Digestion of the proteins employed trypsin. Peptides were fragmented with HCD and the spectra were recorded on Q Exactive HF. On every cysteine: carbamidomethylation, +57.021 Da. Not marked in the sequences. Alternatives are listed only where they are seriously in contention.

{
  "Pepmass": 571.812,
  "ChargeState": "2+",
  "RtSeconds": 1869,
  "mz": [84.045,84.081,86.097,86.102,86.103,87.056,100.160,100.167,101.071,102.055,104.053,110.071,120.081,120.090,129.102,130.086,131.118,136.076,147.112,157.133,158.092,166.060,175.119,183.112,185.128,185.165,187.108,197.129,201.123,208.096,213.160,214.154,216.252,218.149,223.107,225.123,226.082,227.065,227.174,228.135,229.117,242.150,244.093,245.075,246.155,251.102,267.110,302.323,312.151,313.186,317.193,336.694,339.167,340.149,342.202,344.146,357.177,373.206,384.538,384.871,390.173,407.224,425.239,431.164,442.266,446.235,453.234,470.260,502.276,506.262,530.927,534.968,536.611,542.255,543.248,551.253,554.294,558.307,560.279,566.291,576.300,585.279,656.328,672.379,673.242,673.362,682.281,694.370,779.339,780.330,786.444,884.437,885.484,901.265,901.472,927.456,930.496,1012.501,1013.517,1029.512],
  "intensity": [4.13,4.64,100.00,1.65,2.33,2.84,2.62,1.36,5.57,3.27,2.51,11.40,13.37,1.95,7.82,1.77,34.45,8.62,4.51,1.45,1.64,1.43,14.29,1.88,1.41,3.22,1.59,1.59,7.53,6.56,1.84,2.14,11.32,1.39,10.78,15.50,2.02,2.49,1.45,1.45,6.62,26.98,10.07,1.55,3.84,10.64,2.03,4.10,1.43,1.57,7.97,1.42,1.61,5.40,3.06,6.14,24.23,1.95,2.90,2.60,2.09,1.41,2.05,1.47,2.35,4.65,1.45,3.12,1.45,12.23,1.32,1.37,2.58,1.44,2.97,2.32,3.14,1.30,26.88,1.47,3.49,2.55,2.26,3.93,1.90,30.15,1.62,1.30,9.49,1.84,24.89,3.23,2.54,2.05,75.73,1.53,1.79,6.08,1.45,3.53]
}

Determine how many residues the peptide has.
It contains 10 residues.

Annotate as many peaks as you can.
{"175.12": "y(1) +R", "246.16": "y(2) +A", "317.19": "y(3) +A", "446.24": "y(4) +E", "560.28": "y(5) +N", "673.36": "y(6) +L", "786.44": "y(7) +L", "901.47": "y(8) +D", "242.15": "b(2) +LQ", "357.18": "b(3) +D", "470.26": "b(4) +L", "158.09": "y(1)-17", "543.25": "y(5)-17", "1012.50": "y(9)-17", "506.26": "y(9)-18^2+", "225.12": "b(2)-17", "339.17": "b(3)-18", "340.15": "b(3)-17", "453.23": "b(4)-17", "214.15": "a(2)", "442.27": "a(4)", "201.12": "int. DL-28", "227.17": "int. LL", "228.14": "int. LN", "229.12": "int. DL", "244.09": "int. QD", "342.20": "int. DLL", "84.05": "imm(E-18)", "86.10": "imm(L/I)", "87.06": "imm(N)", "101.07": "imm(Q)", "102.06": "imm(E)"}

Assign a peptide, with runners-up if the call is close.
LQDLLNEAAR
Posterior probability: 99%
Alternatives: n/a

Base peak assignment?
m/z 86.097 is imm(L/I): the immonium ion of leucine or isoleucine.

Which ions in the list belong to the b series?
b2, b3 and b4.

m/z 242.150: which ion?
m/z 242.150 corresponds to b(2), i.e. the first 2 residues (LQ), charge 1+.

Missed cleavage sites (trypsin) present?
No site was missed.